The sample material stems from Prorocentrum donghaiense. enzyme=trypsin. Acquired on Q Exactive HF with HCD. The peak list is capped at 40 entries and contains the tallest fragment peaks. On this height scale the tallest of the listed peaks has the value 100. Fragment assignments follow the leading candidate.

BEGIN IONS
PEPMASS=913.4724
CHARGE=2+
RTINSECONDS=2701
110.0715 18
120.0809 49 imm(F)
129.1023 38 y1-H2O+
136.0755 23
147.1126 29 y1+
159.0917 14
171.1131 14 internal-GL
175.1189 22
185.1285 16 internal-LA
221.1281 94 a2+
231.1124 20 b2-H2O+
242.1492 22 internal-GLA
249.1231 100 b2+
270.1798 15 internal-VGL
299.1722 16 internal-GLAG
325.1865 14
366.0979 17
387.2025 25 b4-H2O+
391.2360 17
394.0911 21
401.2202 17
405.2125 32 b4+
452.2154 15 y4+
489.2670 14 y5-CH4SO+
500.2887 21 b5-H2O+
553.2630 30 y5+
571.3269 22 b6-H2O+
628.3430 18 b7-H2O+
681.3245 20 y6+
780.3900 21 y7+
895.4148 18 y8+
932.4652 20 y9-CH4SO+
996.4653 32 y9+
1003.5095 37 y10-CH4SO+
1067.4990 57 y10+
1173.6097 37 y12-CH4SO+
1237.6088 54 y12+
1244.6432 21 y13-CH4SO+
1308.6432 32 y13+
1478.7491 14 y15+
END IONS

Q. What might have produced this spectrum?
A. TFVGLAGLATDVQTM(+15.99)ASK (99%)

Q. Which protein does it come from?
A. Proteasome subunit beta (PCOR1329_LOCUS1212, A0ABN9PBW5, Prorocentrum cordatum), residues 51 to 68.

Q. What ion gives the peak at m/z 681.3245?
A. What appears at m/z 681.3245 is y6+, namely the last 6 residues (QTMASK), charge 1+.

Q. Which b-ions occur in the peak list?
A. b2 and b4.